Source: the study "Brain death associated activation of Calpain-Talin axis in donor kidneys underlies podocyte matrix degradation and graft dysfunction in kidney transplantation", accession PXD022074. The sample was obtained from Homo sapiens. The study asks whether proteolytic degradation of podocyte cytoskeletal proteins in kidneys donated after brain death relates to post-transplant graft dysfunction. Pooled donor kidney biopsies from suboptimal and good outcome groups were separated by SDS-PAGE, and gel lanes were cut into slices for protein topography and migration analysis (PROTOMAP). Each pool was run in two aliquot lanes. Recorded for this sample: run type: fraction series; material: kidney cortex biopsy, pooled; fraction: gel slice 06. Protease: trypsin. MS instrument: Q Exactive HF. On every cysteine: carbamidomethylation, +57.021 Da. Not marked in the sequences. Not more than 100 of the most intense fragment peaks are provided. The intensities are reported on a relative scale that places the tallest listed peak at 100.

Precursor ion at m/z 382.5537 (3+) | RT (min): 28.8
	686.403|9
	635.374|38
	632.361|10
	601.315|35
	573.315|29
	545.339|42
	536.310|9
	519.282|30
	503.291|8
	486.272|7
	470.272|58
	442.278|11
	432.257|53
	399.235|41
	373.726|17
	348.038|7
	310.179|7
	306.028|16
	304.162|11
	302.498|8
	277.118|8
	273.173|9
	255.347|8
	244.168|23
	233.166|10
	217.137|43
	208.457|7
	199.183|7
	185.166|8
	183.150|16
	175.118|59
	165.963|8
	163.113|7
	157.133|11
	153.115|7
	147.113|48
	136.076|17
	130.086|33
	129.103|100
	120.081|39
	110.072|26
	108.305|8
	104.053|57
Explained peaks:
mz,ion
175.118,y1
470.272,b4
104.053,imm(M)
432.257,y3
545.339,y4
399.235,b3
601.315,b5
573.315,a5
442.278,a4
304.162,y2
273.173,y4^2
486.272,b8^2
Candidates, best first:
  RLEAMLKER [0.98]
Mods: none; Molecular formula: C48H88N16O14S; Cleavages seen: 6 of 8; Species: Homo sapiens; Stretches of unproven order: R1-E3